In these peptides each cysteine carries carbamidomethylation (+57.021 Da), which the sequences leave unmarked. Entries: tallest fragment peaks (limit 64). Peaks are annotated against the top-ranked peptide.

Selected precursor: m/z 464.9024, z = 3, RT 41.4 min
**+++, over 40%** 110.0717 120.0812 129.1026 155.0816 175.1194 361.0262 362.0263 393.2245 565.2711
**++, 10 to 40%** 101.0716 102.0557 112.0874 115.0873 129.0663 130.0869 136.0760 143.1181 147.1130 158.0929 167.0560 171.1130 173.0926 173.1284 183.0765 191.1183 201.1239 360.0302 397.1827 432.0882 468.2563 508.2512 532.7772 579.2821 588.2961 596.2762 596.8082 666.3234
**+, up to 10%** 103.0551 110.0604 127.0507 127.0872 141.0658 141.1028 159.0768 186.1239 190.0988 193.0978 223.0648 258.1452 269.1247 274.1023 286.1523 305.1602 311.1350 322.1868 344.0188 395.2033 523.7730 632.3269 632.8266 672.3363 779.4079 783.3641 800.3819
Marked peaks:
101.0716 → immonium Q
102.0557 → a1
112.0874 → immonium R-NH3
120.0812 → immonium F
141.0658 → int(TG-H2O)
158.0929 → y1-NH3
159.0768 → int(TG)
173.0926 → a2
175.1194 → y1
183.0765 → b2-H2O
274.1023 → int(TGD)
286.1523 → int(ER)
305.1602 → y2-NH3
311.1350 → b3-H2O
322.1868 → y2
393.2245 → y3
468.2563 → y8(2+)
508.2512 → y4
523.7730 → y9-H2O(2+)
532.7772 → y9(2+)
565.2711 → y5
588.2961 → y10-NH3(2+)
596.2762 → b5-H2O
596.8082 → y10(2+)
632.3269 → y11(2+)
632.8266 → y11(2+) isotope
666.3234 → y6
779.4079 → y7
Likeliest peptide: EAQERLTGDAFR (confident, 99%)
Modifications: none
Elemental formula: C58H93N19O21
Precursor error: +4.3 ppm
From protein: Thioredoxin domain-containing protein 12 (TXNDC12, O95881)
Location: 153-164
Protein's organism: Homo sapiens
Precursor neutral mass: 1391.685 Da

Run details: Derived from Homo sapiens. The sample: material: peripheral blood mononuclear cells; treatment: inflammatory stimulation; extract: cytoplasmic protein fraction; method: Q Exactive, shotgun LC-MS/MS. Digestion protease: trypsin. Precursors were fragmented using HCD.